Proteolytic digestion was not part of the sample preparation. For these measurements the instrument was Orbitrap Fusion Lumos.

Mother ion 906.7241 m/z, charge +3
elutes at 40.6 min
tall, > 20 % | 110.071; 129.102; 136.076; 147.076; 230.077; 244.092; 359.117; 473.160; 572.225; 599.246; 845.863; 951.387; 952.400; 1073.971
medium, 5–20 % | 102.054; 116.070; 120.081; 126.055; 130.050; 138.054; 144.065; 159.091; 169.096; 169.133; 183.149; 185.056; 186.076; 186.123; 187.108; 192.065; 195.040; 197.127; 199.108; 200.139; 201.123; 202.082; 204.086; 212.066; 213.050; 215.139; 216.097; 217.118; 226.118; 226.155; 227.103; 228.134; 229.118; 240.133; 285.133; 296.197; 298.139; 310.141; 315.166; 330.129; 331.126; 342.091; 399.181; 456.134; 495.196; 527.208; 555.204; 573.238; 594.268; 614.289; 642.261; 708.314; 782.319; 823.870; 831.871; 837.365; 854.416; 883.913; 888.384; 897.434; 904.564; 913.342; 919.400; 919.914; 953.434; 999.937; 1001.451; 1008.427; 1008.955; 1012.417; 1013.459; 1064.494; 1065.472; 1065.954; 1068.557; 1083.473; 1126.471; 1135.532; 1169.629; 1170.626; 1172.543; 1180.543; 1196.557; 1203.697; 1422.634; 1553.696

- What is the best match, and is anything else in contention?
    DNENVMSYMREDVALNENHFYQ (prob. 0.99)

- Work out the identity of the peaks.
  - 110.071: imm H
- 230.077: b2
- 147.076: y1
- 1073.971: y17 2+
- 572.225: b5
- 359.117: b3
- 473.160: b4
- 136.076: imm Y
- 951.387: y7
- 120.081: imm F
- 456.134: b4-NH3
- 1065.472: y17-NH3 2+
- 213.050: b2-NH3
- 342.091: b3-NH3
- 594.268: y4
- 130.050: y1-NH3
- 202.082: a2
- 837.365: y6
- 708.314: y5
- 555.204: b5-NH3
- 1064.494: y8
- 1135.532: y9
- 310.141: y2
- 1180.543: y19 2+
- 212.066: b2-H2O
- 399.181: internal-NHF
- 999.937: y16-NH3 2+
- 331.126: a3
- 102.054: imm E
- 495.196: internal-NENH

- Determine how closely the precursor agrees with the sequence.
  The theoretical value, m/z 906.7235, yields a relative error of +0.7 ppm.

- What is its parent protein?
  Allergen Cr-PI (LOC103514781, A0A1S4EI64), residues 215 to 236.

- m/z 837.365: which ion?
  m/z 837.365 is assigned as y6, that is, the last 6 residues (ENHFYQ), charge 1+.

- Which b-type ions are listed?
  b2, b3, b4 and b5.